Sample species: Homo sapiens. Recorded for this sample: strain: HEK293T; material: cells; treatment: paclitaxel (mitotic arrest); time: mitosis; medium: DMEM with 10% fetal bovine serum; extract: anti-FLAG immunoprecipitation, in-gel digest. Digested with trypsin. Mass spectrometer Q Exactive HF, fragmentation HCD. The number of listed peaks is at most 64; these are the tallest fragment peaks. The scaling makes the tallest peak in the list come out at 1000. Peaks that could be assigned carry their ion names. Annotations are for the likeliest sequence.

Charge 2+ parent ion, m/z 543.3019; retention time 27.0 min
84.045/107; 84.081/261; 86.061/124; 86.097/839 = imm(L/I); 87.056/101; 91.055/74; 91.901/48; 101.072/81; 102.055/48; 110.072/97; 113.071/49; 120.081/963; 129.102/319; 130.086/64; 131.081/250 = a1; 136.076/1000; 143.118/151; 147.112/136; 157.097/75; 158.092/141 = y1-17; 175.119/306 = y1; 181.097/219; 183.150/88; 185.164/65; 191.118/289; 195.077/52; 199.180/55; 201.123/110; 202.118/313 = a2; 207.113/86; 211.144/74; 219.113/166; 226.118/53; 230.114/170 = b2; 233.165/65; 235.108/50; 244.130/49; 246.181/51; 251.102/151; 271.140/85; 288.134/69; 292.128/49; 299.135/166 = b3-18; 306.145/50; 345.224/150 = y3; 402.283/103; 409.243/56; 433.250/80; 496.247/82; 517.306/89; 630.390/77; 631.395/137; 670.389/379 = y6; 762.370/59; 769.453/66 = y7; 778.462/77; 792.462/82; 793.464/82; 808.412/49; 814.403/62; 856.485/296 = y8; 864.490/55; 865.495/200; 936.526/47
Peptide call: [+57.0215]-TASVPLDAVR [0.50]